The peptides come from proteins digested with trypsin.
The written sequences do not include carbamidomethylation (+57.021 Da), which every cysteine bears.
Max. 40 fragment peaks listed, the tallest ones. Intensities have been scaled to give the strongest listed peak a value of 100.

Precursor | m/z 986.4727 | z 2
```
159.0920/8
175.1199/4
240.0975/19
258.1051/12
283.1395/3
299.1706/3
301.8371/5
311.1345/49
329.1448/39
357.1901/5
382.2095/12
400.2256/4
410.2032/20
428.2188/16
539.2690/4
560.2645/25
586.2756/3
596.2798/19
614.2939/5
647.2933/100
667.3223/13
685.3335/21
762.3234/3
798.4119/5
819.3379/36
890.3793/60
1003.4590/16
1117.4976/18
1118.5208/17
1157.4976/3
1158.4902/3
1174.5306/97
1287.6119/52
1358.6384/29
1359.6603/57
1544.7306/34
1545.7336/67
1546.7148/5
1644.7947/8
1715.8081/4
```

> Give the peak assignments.
159.0920 -> W immonium | 175.1199 -> y1 | 240.0975 -> b2-H2O | 258.1051 -> b2 | 299.1706 -> internal QAV | 311.1345 -> b3-H2O | 329.1448 -> b3 | 357.1901 -> internal AVW | 410.2032 -> b4-H2O | 428.2188 -> b4 | 560.2645 -> y4 | 596.2798 -> b5-H2O | 614.2939 -> b5 | 647.2933 -> y5 | 667.3223 -> b6-H2O | 685.3335 -> b6 | 762.3234 -> y6 | 798.4119 -> b7 | 819.3379 -> y7 | 890.3793 -> y8 | 1003.4590 -> y9 | 1117.4976 -> y10 | 1157.4976 -> y11-NH3 | 1174.5306 -> y11 | 1287.6119 -> y12 | 1358.6384 -> y13 | 1544.7306 -> y14

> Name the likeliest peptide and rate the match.
EQAVWALGNIAGDSPQCR - 0.99